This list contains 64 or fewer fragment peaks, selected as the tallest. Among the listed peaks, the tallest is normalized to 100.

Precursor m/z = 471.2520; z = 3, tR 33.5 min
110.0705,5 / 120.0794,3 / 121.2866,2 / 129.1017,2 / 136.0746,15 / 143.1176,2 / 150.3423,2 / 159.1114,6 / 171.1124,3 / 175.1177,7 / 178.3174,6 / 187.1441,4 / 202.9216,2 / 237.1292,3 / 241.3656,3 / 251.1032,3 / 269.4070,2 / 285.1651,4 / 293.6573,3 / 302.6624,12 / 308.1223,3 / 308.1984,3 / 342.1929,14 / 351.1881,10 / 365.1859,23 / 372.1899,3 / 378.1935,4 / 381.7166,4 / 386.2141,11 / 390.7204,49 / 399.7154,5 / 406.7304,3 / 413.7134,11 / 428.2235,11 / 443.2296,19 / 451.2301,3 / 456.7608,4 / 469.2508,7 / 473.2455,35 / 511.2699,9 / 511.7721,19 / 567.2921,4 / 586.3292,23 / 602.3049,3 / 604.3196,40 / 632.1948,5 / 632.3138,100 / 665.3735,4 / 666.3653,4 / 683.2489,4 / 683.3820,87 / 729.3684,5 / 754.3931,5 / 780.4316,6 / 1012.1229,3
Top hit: GARPSYPPLSPNR
How sure: 0.99
Close rivals: none close
Calculated monoisotopic mass: 1410.7368 Da; Precursor mass error: -1.9 ppm; Explained intensity: 72%; Bond coverage: 8 of 12
Annotation: 136.0746 (imm Y), 175.1177 (y1), 237.1292 (y4^2), 251.1032 (internal SY), 285.1651 (b3), 308.1984 (internal PPL), 342.1929 (y6^2), 365.1859 (b7^2), 381.7166 (y7-18^2), 386.2141 (y3), 390.7204 (y7^2), 413.7134 (b8^2), 469.2508 (b5), 473.2455 (y4), 586.3292 (y5), 604.3196 (a6), 632.3138 (b6), 665.3735 (y6-18), 683.3820 (y6), 729.3684 (b7), 780.4316 (y7)

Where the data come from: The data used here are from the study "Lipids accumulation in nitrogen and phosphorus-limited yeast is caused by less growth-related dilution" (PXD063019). The study covers Yarrowia lipolytica and Rhodotorula toruloides. Sample conditions: strain: IFO0880; material: cells; method: label-free data-dependent acquisition, Orbitrap Fusion Lumos. The proteins underwent trypsin digestion. Note that fragmentation was by HCD.